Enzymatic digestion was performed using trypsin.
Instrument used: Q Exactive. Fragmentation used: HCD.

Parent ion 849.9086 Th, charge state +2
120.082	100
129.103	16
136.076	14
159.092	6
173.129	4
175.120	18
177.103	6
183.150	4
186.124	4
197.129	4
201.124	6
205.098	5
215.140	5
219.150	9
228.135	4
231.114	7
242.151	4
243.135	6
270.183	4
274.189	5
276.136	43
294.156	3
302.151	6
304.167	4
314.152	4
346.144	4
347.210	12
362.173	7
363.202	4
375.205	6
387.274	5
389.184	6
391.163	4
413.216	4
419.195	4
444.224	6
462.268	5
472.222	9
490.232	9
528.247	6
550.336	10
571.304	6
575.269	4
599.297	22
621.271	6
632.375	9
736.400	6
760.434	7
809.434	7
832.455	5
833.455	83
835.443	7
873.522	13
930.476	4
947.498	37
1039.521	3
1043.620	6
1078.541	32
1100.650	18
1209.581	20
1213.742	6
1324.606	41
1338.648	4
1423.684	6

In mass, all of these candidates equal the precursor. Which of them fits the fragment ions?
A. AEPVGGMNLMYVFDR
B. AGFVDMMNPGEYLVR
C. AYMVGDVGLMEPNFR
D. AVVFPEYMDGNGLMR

Choice B, AGFVDMMNPGEYLVR. Ion types: b and y; matched: 1 for A, 15 for B, 1 for C and 2 for D.

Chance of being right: 0.99
Peak labels: 120.082 -> imm. F; 136.076 -> imm. Y; 175.120 -> y1; 177.103 -> int. GF-28; 205.098 -> int. GF; 274.189 -> y2; 276.136 -> b3; 304.167 -> int. GFV; 346.144 -> int. VDM; 347.210 -> a4; 362.173 -> int. FVD; 375.205 -> b4; 387.274 -> y3; 419.195 -> int. GFVD; 472.222 -> b5-18; 490.232 -> b5; 550.336 -> y4; 621.271 -> b6; 736.400 -> y6; 833.455 -> y7; 930.476 -> y8-17; 947.498 -> y8; 1078.541 -> y9; 1209.581 -> y10; 1324.606 -> y11; 1423.684 -> y12